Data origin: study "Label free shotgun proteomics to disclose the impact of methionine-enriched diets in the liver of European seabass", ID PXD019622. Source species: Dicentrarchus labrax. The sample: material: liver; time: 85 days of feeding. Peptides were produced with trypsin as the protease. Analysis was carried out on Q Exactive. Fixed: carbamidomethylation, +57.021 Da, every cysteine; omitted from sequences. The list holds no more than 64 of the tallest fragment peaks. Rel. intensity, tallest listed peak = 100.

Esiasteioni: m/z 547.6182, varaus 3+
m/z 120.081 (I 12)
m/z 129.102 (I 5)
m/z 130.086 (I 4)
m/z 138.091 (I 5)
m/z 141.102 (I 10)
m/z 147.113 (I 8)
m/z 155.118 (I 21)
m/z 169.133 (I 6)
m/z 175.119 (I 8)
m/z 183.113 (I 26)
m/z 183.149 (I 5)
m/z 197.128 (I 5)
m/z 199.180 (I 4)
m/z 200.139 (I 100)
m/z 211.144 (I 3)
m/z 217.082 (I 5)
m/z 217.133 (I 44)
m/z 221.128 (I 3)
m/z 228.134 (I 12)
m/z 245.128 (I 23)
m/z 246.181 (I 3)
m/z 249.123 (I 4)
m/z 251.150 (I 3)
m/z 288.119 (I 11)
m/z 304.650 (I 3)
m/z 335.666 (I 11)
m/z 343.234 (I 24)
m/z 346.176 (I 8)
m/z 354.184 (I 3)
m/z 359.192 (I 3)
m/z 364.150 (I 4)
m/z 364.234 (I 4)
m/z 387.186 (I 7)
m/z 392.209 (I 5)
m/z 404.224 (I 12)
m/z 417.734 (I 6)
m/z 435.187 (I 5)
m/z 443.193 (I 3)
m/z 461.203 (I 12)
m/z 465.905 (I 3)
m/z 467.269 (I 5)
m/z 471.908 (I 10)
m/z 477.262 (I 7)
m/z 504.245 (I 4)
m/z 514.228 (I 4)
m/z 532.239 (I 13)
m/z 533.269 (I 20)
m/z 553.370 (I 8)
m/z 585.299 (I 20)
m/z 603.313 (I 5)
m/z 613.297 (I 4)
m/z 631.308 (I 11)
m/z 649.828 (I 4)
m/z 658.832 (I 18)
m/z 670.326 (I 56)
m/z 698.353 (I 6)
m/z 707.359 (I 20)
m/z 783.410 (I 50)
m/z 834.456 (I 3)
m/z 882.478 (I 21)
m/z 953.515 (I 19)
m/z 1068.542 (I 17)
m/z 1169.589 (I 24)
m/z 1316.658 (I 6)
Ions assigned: y1 (175.119), y3 (404.224), y4 (533.269), y5 (670.326), y5++ (335.666), y6 (783.410), y6++ (392.209), y7 (882.478), y8 (953.515), y8++ (477.262), y9 (1068.542), y10 (1169.589), y10++ (585.299), y11 (1316.658), y11++ (658.832), y12++ (707.359), y12+++ (471.908), b2 (228.134), y11-H2O++ (649.828), y12-H2O++ (698.353), a2 (200.139), internal-LP-CO (183.149), internal-LP (211.144), internal-TD (217.082), internal-PF-CO (217.133), internal-FT-CO (221.128), internal-PF (245.128), internal-FT (249.123), internal-IH (251.150), internal-TDA (288.119), internal-PFT (346.176), internal-FTD (364.150), internal-TDAV (387.186), internal-FTDA (435.187), internal-PFTD (461.203), internal-PFTDA (532.239), internal-PFTDAV (631.308), immonium F (120.081)
Possible peptides:
1. NLPFTDAVIHETQR [confident]
Modifications: none
Elemental formula: C72H113N21O23
Monoisotopic mass: 1639.8318 Da
Precursor error: +0.6 ppm
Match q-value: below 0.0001
Measured neutral mass: 1639.833 Da